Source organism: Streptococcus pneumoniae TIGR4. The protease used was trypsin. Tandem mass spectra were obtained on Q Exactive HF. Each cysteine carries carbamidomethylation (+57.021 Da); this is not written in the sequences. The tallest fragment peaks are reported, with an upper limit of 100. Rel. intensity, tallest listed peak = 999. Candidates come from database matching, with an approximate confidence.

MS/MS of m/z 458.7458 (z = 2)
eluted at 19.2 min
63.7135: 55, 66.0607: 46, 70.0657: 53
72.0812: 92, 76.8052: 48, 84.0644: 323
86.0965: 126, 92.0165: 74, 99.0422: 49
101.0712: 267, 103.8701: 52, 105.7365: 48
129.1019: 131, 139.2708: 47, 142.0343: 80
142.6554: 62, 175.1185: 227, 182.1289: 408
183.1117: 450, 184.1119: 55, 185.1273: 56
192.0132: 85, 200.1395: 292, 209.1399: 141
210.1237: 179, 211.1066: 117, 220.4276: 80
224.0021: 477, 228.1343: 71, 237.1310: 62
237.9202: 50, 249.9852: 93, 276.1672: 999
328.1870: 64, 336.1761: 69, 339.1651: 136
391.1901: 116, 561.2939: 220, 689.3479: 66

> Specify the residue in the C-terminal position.
R, arginine.

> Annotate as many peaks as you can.
276.1672 = y2; 200.1395 = a2; 101.0712 = a1; 175.1185 = y1; 561.2939 = y5; 210.1237 = b2-H2O; 339.1651 = b3-NH3; 86.0965 = L/I immonium; 211.1066 = b2-NH3; 391.1901 = y3; 72.0812 = V immonium; 228.1343 = b2; 336.1761 = y6-H2O^2; 689.3479 = y6

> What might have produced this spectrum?
1) QVQGIDTR [near certain]

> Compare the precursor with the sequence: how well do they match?
Against the calculated m/z of 458.7460, the error is -0.4 ppm.

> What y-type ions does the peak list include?
y1, y2, y3, y5 and y6.

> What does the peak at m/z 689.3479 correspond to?
At m/z 689.3479: y6, corresponding to the last 6 residues (QGIDTR), charge 1+.

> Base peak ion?
The m/z 276.1672 peak is y2, meaning the last 2 residues (TR), charge 1+.